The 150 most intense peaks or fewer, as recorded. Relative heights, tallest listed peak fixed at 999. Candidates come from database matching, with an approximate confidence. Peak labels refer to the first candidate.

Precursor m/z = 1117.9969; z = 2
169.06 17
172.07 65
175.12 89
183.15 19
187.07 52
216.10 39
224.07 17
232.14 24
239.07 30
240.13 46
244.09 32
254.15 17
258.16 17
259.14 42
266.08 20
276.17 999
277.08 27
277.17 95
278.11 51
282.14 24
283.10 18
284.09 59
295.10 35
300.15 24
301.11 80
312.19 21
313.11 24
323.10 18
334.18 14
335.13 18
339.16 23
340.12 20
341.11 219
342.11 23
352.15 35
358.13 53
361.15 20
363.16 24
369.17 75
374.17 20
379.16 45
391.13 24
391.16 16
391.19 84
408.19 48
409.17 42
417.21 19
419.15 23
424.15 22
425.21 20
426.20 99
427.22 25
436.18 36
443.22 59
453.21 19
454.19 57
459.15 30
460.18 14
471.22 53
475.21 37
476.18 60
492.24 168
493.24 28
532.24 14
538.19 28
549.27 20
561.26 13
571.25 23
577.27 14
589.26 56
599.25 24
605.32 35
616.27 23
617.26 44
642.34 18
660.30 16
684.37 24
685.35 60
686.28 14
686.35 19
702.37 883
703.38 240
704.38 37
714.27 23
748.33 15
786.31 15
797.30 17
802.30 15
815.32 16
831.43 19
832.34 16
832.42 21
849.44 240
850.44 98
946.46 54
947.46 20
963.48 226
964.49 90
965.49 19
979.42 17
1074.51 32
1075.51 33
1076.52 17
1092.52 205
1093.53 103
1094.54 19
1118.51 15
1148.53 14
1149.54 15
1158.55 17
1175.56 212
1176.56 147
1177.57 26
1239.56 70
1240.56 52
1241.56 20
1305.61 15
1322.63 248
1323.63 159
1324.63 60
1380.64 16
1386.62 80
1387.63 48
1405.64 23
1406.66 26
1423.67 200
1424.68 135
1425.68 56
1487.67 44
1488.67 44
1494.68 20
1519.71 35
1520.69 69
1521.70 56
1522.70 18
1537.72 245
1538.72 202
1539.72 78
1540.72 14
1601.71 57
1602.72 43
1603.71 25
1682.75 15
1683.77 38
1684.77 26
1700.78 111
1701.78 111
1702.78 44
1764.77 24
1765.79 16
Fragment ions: 276.17: y_2, 702.37: y_6, 1322.63: y_11-CH4SO, 1537.72: y_13-CH4SO, 703.38: y_6 isotope, 849.44: y_7, 963.48: y_8, 341.11: b_4-NH3, 1175.56: y_10-CH4SO, 1092.52: y_9, 1538.72: y_13-CH4SO isotope, 1423.67: y_12-CH4SO, 492.24: y_4, 1323.63: y_11-CH4SO isotope, 1176.56: y_10-CH4SO isotope, 1424.68: y_12-CH4SO isotope, 1700.78: y_14-CH4SO, 1701.78: y_14-CH4SO isotope, 1093.53: y_9 isotope, 850.44: y_7 isotope, 277.17: y_2 isotope, 964.49: y_8 isotope, 175.12: y_1, 391.19: y_3, 301.11: b_3, 1386.62: y_11, 1539.72: y_13-CH4SO 2nd isotope, 1239.56: y_10, 172.07: b_2, 1324.63: y_11-CH4SO 2nd isotope, 685.35: y_6-NH3, 284.09: b_3-NH3, 443.22: a_5, 1601.71: y_13, 454.19: b_5-NH3, 1425.68: y_12-CH4SO 2nd isotope, 946.46: y_8-NH3, 358.13: b_4, 471.22: b_5, 1240.56: y_10 isotope, 187.07: internal EG, 278.11: internal YN, 1387.63: y_11 isotope, 379.16: internal YNT, 1487.67: y_12, 617.26: b_6-NH3, 1702.78: y_14-CH4SO 2nd isotope, 1488.67: y_12 isotope, 1602.72: y_13 isotope, 259.14: y_2-NH3, 216.10: internal NT, 704.38: y_6 2nd isotope, 475.21: y_4-NH3, 605.32: y_5, 1075.51: y_9-H2O isotope, 244.09: internal NE, 1074.51: y_9-H2O, 538.19: internal FM[Oxidation]EN, 493.24: y_4 isotope, 277.08: internal M[Oxidation]E, 1177.57: y_10-CH4SO 2nd isotope, 1603.71: y_13 2nd isotope, 427.22: internal PITD, 684.37: y_6-H2O, 1764.77: y_14, 363.16: internal NTF, 300.15: internal EGL, 282.14: internal EGL-H2O, 391.13: internal M[Oxidation]EN, 616.27: b_6-H2O, 342.11: b_4-NH3 isotope, 424.15: internal FM[Oxidation]E, 312.19: internal PIT, 374.17: y_3-NH3, 340.12: b_4-H2O, 361.15: internal YNT-H2O, 947.46: y_8-NH3 isotope, 1241.56: y_10 2nd isotope, 453.21: b_5-H2O, 1094.54: y_9 2nd isotope, 686.35: y_6-NH3 isotope, 831.43: y_7-H2O, 965.49: y_8 2nd isotope, 283.10: b_3-H2O, 1076.52: y_9-H2O 2nd isotope, 258.16: y_2-H2O, 169.06: internal EG-H2O, 832.34: b_8-NH3, 1765.79: y_14 isotope, 748.33: b_7, 334.18: internal GLY, 1540.72: y_13-CH4SO 3rd isotope
Match: GNEGLYNTFM[Oxidation]ENFPITDTR
Confidence: 99%
Modifications: oxidation on M10 | Molecular formula: C97H143N25O34S | Theoretical neutral mass: 2233.9950 Da | Mass error: -7.0 ppm | Intensity explained: 84% | Bonds covered: 17 of 18 | Protein's organism: Flavobacterium johnsoniae

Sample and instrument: The specimen is from Flavobacterium johnsoniae UW101. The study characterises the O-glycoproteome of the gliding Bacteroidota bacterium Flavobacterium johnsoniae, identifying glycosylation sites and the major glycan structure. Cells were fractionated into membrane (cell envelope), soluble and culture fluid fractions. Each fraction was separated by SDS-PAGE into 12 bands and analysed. Proteolytic enzyme: trypsin. Instrument = Orbitrap Fusion Lumos.